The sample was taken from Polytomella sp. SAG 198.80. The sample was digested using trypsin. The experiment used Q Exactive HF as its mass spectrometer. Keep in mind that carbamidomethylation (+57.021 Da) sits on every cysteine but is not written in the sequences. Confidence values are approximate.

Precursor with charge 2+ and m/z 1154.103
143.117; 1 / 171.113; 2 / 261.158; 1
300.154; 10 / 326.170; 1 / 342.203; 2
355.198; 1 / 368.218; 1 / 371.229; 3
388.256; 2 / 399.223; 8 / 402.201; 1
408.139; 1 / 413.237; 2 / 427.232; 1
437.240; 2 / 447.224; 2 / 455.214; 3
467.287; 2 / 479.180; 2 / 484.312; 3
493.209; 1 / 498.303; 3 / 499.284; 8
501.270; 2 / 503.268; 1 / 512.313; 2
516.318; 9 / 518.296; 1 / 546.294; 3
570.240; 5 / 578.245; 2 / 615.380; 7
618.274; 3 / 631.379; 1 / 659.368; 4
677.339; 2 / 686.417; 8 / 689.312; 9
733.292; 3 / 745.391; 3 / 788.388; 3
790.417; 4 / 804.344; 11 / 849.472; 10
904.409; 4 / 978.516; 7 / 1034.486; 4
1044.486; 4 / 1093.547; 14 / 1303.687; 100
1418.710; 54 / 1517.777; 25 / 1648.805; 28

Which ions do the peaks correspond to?
388.256 = y3, 516.318 = y4, 615.380 = y5, 686.417 = y6, 849.472 = y7, 978.516 = y8, 1093.547 = y9, 1303.687 = y11, 1418.710 = y12, 1517.777 = y13, 1648.805 = y14, 171.113 = b2, 300.154 = b3, 399.223 = b4, 512.313 = b5, 659.368 = b6, 790.417 = b7, 371.229 = y3-NH3, 498.303 = y4-H2O, 499.284 = y4-NH3, 143.117 = a2, 484.312 = a5, 631.379 = a6, 261.158 = internal LF, 326.170 = internal DPI, 342.203 = internal LEV, 408.139 = internal DEY, 455.214 = internal PIDE, 493.209 = internal FMVD, 618.274 = internal PIDEY, 689.312 = internal PIDEYA

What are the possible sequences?
GLEVLFMVDPIDEYAVQQLK
Probability correct: 99%

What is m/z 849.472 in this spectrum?
m/z 849.472 is y7: the last 7 residues (YAVQQLK), charge 1+.

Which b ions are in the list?
b2, b3, b4, b5, b6 and b7.